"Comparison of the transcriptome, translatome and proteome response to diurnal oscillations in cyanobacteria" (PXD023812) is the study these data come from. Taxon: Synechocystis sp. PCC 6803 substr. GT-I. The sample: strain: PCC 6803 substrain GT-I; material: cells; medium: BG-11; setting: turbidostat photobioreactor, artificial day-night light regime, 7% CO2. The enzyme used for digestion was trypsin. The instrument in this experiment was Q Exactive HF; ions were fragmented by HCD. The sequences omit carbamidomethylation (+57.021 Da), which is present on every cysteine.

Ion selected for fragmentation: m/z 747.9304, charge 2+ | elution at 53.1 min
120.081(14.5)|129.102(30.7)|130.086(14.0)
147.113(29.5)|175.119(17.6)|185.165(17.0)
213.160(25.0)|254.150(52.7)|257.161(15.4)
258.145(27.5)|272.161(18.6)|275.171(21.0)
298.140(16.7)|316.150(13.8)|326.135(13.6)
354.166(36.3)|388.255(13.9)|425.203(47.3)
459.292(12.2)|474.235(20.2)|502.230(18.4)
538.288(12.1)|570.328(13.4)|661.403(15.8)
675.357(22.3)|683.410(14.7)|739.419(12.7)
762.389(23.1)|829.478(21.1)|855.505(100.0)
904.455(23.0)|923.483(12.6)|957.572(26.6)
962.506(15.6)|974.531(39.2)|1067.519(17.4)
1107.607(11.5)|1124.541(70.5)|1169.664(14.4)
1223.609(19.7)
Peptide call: [Gln->pyro-Glu]-QLEALKQELALQK
ID confidence: very high, 99%
PTMs: cyclisation to pyroglutamate on the N-terminus
Matched intensity: 37%
Source protein: Alanine--tRNA ligase (alaS, P74423)
Protein positions: 743-755
Species: Synechocystis sp.
Precursor neutral mass: 1493.846 Da
Stretches of unproven order: Q1-E3, Q7-E8
Assignments:
mz,ion
147.11,y1
275.17,y2
388.26,y3
459.29,y4
829.48,y7
957.57,y8
354.17,b3
425.20,b4
538.29,b5
923.48,b8
1107.61,b10
129.10,y1-H2O
130.09,y1-NH3
257.16,y2-H2O
258.15,y2-NH3
683.41,y6-H2O
739.42,p-NH3++